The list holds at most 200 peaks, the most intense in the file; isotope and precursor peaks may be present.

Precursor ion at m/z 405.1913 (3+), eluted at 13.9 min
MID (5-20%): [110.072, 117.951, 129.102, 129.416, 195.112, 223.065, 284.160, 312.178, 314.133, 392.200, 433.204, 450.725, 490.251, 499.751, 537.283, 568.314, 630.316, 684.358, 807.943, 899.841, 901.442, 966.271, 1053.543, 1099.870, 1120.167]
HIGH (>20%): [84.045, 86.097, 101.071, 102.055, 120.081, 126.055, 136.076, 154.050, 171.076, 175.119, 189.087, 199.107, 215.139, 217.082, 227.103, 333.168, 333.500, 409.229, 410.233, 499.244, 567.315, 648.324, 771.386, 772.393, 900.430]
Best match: SEPESFQPHR (prob. 99%)
Modified residues: none; Theoretical neutral mass: 1212.5523 Da; Mass error: -0.2 ppm; Matched intensity: 66%; Protein match: Sterol 26-hydroxylase, mitochondrial (CYP27A1, Q02318); Protein's organism: Homo sapiens; Precursor neutral mass: 1212.552 Da; Stretches of unproven order: S1-E2
Fragment assignments:
  84.045 immonium E-H2O
  101.071 immonium Q
  102.055 immonium E
  110.072 immonium H
  120.081 immonium F
  175.119 y1
  189.087 a2
  199.107 int(EP-CO)
  217.082 b2
  227.103 int(EP)
  312.178 y2
  314.133 b3
  333.168 y8+++
  333.500 y8+++ isotope
  392.200 y3-NH3
  409.229 y3
  410.233 y3 isotope
  450.725 y7++
  499.244 y8++
  537.283 y4
  684.358 y5
  771.386 y6
  772.393 y6 isotope
  900.430 y7

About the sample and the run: The sample was prepared from Homo sapiens. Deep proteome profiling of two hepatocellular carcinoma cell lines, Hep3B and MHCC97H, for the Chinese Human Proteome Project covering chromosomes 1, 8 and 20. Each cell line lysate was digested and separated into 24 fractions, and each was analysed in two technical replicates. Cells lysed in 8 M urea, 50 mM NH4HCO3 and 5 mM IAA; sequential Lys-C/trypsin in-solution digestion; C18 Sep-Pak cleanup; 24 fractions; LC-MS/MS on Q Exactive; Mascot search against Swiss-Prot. The sample: run type: fraction series; strain: Hep3B; material: cells; health: hepatocellular carcinoma; method: Q Exactive, data-dependent LC-MS/MS; fraction: fraction 17. Ions fragmented via HCD.